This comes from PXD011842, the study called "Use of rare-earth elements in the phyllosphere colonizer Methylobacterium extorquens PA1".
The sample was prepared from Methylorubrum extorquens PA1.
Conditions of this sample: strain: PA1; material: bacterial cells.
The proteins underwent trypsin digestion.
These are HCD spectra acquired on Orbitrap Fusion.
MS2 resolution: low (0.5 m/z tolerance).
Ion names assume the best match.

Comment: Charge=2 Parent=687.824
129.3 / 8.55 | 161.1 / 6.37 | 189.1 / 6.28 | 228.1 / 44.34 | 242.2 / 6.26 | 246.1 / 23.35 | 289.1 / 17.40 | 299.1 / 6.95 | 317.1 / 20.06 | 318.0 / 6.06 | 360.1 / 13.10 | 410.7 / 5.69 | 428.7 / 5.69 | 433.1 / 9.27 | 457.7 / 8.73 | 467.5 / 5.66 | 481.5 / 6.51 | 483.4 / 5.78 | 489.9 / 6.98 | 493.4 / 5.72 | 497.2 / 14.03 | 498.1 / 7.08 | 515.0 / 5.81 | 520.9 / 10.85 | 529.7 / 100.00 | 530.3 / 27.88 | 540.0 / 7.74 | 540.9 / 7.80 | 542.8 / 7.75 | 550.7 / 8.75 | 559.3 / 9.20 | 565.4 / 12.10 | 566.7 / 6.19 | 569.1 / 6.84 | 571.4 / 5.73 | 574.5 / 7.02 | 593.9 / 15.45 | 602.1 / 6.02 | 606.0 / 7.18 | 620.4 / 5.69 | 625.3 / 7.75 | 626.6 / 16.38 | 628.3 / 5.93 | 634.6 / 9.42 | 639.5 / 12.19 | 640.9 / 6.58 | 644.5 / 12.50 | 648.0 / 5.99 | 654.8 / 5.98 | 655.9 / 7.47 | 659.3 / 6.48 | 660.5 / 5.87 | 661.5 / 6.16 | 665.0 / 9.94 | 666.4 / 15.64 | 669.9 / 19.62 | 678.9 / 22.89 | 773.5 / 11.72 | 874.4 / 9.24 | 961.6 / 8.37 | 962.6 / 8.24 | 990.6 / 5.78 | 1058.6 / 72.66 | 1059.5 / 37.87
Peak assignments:
  161.1 a2
  189.1 b2
  228.1 b3-H2O
  246.1 b3
  289.1 a4
  299.1 b4-H2O
  317.1 b4
  360.1 y3
  497.2 y4
  520.9 y9-H2O++
  529.7 y9++
  565.4 y10++
  593.9 y11++
  644.5 y12++
  678.9 prec-H2O++
  773.5 y6
  874.4 y7
  961.6 y8
  1058.6 y9
  1059.5 y9 iso1
Match: STGAPSTFEHGQR (99%)
Modified residues: none | Molecular formula: C57H87N19O21 | Calculated mass: 1373.6324 Da | Share of listed intensity explained: 56% | Bond coverage: 9 of 12 | Residues the ladder does not order: F8-E9, G11-R13